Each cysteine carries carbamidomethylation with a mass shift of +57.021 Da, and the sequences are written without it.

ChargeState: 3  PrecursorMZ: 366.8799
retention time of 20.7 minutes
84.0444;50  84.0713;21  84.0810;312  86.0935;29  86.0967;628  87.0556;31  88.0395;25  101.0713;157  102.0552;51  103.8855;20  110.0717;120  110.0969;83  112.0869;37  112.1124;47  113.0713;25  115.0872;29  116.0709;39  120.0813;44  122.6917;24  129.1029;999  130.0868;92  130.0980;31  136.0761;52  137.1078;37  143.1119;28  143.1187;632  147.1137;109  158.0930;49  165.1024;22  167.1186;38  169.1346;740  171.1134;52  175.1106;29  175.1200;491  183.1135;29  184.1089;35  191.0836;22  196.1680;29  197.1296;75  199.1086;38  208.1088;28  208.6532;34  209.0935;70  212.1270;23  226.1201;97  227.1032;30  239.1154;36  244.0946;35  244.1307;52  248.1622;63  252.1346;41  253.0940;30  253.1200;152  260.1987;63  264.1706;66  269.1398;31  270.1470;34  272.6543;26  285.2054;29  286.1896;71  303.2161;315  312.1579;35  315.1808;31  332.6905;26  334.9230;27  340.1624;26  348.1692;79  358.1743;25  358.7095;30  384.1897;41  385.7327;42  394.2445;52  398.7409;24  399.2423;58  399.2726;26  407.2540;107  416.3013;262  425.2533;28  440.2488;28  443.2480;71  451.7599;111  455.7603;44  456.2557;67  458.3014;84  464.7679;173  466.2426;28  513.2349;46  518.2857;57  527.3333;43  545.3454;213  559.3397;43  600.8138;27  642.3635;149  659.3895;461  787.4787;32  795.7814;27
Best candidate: [+26.0157]-GIDKNEIKR
Confidence: very likely
Mods: an acetaldehyde adduct on the N-terminus; Matched intensity: 50%; Source protein: Elongation factor Tu (tuf, A0A2G9IHV0); Protein positions: 282-290; Order not fixed by the main ion series: none
Marked peaks: 169.13 a2, 86.10 imm(L/I), 175.12 y1, 659.39 y5, 303.22 y2, 84.08 imm(K-17), 416.30 y3, 545.35 y4, 642.36 y5-17, 451.76 y7^2, 197.13 b2, 443.25 y7-17^2, 286.19 y2-17, 264.17 y4-18^2, 244.13 internal DK, 394.24 y6^2, 102.06 imm(E), 84.04 b1, 158.09 y1-17, 527.33 y4-18, 385.73 y6-17^2, 112.09 imm(R-17), 312.16 b3, 244.09 internal NE, 208.65 y3^2, 787.48 y6, 87.06 imm(N), 269.14 b5-17^2, 285.21 y2-18, 440.25 b4, 399.27 y3-17, 88.04 imm(D), 358.17 internal DKN

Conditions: Source organism: Prevotella intermedia ATCC 25611 = DSM 20706. Experimental condition: strain: ATCC 25611; medium: brain-heart infusion and tryptic soy broth with hemin, vitamin K and cysteine; time: 24 h growth. The proteins were cleaved with trypsin. Mass spectrometer used: Orbitrap Fusion Lumos.